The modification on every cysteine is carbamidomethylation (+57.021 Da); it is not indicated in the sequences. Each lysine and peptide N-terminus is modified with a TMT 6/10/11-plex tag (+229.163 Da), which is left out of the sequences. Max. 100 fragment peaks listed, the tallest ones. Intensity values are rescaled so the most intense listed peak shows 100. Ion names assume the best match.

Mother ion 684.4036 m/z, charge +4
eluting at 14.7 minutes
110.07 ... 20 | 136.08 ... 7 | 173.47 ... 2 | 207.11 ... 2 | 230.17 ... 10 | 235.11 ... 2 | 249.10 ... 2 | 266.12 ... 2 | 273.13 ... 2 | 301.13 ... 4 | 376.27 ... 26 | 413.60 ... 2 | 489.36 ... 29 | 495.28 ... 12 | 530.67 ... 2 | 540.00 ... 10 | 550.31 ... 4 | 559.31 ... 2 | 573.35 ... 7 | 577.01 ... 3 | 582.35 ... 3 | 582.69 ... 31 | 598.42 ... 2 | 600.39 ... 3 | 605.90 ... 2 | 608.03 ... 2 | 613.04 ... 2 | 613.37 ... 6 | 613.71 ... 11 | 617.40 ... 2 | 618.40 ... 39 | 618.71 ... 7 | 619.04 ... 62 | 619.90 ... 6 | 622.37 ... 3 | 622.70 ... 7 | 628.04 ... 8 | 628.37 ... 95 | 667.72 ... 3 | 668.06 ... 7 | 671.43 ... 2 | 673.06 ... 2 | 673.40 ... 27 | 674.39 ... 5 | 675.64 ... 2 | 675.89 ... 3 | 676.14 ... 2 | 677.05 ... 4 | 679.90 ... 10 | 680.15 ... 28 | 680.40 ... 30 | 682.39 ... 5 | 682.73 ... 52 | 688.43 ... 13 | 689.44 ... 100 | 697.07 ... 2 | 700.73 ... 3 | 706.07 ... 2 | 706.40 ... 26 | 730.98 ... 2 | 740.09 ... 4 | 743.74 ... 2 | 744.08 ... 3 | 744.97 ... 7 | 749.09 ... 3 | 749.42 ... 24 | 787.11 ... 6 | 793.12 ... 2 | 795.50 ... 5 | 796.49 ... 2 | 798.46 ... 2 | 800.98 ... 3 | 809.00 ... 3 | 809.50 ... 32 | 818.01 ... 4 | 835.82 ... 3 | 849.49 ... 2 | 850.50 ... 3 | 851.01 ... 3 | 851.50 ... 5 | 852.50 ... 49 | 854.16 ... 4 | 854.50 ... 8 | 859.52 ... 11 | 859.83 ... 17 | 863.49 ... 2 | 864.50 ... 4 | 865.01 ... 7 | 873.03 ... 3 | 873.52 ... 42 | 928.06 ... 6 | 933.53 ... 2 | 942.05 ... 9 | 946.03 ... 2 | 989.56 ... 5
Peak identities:
376.27  y1 +K
489.36  y2 +L
618.40  y3 +E
689.44  y4 +A
852.50  y5 +Y
989.56  y6 +H
495.28  y6++
559.31  y7++ +Q
598.42  b3 +LVR
619.90  b7++
413.60  b7+++
688.43  b8++ +H
744.97  b9++ +L
809.50  b10++ +E
540.00  b10+++
873.52  b11++ +Q
582.69  b11+++
942.05  b12++ +H
628.37  b12+++
682.73  b13+++ +Y
706.40  b14+++ +A
749.42  b15+++ +E
787.11  b16+++ +L
600.39  y3-H2O
671.43  y4-H2O
550.31  y7-H2O++
800.98  b10-NH3++
865.01  b11-NH3++
933.53  b12-NH3++
679.90  p-H2O++++
680.15  p-NH3++++
207.11  internal-YA-CO
235.11  internal-YA
266.12  internal-QH
273.13  internal-HY-CO
301.13  internal-HY
110.07  imm(H)
136.08  imm(Y)
230.17  whole tag
680.40  p-NH3++++ M+1
Interpretation: LVRPGKEHLEQHYAELK
Match probability: 99%
Calculated monoisotopic mass: 2733.5899 Da; Error: -1.7 ppm; Share of listed intensity explained: 72%; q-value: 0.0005

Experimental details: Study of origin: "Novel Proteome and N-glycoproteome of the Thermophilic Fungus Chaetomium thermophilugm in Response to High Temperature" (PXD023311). The biological material was derived from Thermochaetoides thermophila. Cleaved with trypsin. Fragmentation was carried out by HCD, with Q Exactive Plus as the instrument.